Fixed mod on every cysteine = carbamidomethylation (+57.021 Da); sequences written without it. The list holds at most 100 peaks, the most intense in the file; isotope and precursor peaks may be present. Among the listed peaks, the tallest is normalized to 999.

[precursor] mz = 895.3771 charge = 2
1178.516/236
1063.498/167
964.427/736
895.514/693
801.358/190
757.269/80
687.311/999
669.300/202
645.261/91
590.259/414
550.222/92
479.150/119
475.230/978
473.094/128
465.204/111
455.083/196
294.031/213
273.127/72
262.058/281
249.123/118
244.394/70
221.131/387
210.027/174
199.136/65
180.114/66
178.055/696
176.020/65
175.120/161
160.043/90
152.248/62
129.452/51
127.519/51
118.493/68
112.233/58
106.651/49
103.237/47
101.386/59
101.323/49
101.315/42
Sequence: TFDTM(+15.99)DVYNPDGQDR - 99%
Chemical formula: C74H108N20O30S; Explained intensity: 58%; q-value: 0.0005; Stretches of unproven order: T1-F2, D3-T4, G12-D14
Peaks accounted for: 175.120: y1, 221.131: a2, 249.123: b2, 273.127: y2-NH3, 465.204: b4, 475.230: y4, 479.150: internal DTM(+15.99)D, 590.259: y5, 669.300: y6-H2O, 687.311: y6, 801.358: y7, 964.427: y8, 1063.498: y9, 1178.516: y10

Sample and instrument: The sample was digested using trypsin. Instrument = Orbitrap Fusion Lumos; fragmentation = HCD.